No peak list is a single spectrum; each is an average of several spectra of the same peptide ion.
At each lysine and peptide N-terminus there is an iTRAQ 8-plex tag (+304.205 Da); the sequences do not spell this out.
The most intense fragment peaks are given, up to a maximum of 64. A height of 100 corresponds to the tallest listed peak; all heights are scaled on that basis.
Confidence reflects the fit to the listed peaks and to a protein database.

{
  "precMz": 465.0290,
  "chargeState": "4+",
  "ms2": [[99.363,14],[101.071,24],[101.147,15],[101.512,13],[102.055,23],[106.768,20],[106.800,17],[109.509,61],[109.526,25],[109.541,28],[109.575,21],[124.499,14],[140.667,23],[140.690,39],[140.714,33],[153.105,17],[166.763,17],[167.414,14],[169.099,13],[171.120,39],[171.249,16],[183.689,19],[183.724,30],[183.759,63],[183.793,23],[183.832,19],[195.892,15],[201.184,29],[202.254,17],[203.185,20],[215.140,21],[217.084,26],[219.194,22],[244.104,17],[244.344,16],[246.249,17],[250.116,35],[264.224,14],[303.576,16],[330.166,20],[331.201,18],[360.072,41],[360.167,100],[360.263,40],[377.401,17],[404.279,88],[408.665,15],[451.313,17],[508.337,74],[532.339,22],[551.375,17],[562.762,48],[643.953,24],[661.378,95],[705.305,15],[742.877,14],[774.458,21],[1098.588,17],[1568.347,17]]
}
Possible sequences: {"VQEIVSEIFGK": "secure, 99%"}
Mods: only the fixed ones
Chemical formula: C71[13C]14H141N19[15N]2O24
Monoisotopic mass: 1856.0869 Da
Intensity explained: 22%
Cleavages seen: 6 of 10
Protein: Heat shock 70 kDa protein 9, mitochondrial (HSP70-9, Q8GUM2)
Protein positions: 393-403
Species: Arabidopsis thaliana
Order not fixed by the main ion series: V5-F9
Peak identities: 451.313 (y_1), 508.337 (y_2), 404.279 (b_1), 532.339 (b_2), 661.378 (b_3), 774.458 (b_4), 101.071 (Q immonium), 102.055 (E immonium)

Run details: The biological material was derived from Arabidopsis thaliana. MS2 fragmentation method: HCD.